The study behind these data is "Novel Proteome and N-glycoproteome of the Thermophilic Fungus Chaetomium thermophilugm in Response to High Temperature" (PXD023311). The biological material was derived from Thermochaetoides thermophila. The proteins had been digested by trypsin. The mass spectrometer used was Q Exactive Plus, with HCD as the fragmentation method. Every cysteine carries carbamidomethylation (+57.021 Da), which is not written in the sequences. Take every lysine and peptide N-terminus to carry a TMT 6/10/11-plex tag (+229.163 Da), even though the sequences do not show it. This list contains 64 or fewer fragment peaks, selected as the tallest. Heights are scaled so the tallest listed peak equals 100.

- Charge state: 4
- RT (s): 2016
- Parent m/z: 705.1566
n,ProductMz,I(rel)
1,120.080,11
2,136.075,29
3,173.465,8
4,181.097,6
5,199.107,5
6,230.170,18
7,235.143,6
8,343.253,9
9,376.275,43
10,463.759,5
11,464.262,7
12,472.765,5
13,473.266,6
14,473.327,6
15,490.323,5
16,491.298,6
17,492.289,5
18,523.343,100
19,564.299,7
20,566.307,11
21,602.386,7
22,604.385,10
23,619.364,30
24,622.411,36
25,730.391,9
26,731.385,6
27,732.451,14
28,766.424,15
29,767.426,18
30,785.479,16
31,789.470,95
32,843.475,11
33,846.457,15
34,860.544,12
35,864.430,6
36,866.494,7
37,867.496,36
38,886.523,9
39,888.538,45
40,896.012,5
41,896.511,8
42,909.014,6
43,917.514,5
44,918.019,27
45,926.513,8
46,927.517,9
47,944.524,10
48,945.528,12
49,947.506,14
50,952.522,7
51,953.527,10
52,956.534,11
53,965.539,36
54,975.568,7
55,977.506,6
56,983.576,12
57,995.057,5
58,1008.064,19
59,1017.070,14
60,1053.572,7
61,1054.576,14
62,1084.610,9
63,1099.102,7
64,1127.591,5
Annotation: y1+ +K = 376.275, y2+ +F = 523.343, y3+ +V = 622.411, y4+ +Y = 785.479, y5+ +T = 886.523, y6+ +P = 983.576, y6++ = 492.289, y10++ = 843.475, y12++ +PF = 965.539, b1+ +L = 343.253, b2+ +F = 490.323, b3+ +E = 619.364, b4+ +L = 732.451, b5+ +G = 789.470, b6+ +V = 888.538, b11++ = 867.496, b12++ +T = 918.019, b14++ +PT = 1017.070, y12-H2O++ = 956.534, b12-H2O++ = 909.014, b14-H2O++ = 1008.064, a6+ = 860.544, int. TP-H2O = 181.097, int. TP = 199.107, int. PFK = 602.386, int. PFKED = 846.457, int. PFKEDT = 947.506, imm(F) = 120.080, imm(Y) = 136.075, whole tag = 230.170
Suggested sequence: LFELGVPFKEDTPTYVFK
Estimated confidence: 0.99
Modified residues: only the fixed ones
From protein: Peroxidase (CTHT_0054130, G0SBM7)
Protein's organism: Chaetomium thermophilum
Neutral mass: 2816.597 Da